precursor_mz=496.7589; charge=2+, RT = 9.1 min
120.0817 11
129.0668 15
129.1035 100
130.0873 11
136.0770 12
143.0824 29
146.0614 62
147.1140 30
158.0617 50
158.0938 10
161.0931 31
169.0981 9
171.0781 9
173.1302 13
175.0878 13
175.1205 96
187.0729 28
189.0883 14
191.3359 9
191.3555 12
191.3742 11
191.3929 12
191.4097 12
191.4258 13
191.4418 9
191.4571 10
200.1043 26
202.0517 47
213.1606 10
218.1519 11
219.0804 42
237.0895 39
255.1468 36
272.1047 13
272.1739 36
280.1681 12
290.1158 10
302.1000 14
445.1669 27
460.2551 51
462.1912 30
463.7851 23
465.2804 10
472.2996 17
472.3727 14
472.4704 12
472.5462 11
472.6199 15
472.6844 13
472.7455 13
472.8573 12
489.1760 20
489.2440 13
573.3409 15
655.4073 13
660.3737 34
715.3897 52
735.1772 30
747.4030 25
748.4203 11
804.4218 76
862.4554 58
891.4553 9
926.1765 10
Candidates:
#1 TSGSSLSTPR | 99%
Mods: none
Theoretical neutral mass: 991.4934 Da
Precursor error: +9.9 ppm
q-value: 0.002
Protein: Structure-specific endonuclease subunit SLX4 (SLX4, Q8IY92)
Protein's organism: Homo sapiens
Neutral mass: 991.503 Da
Termini: one end was not made by the enzyme
Stretches of unproven order: S7-T8
Marked peaks:
mz,ion
158.09,y1-NH3
161.09,a2
171.08,b2-H2O
175.12,y1
189.09,b2
255.15,y2-NH3
272.17,y2
460.26,y4
573.34,y5
660.37,y6
747.40,y7
804.42,y8
891.46,y9

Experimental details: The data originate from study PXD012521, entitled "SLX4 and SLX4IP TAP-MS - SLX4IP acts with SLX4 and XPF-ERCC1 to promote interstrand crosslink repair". Organism(s): Homo sapiens. Recorded for this sample: strain: HEK293T; material: cells; treatment: mitomycin C; dose: 100 ng/ml; time: 24 h; extract: tandem affinity purification (streptavidin and S-protein beads). The sample was digested using trypsin. MS2 spectra: HCD, acquired on Q Exactive.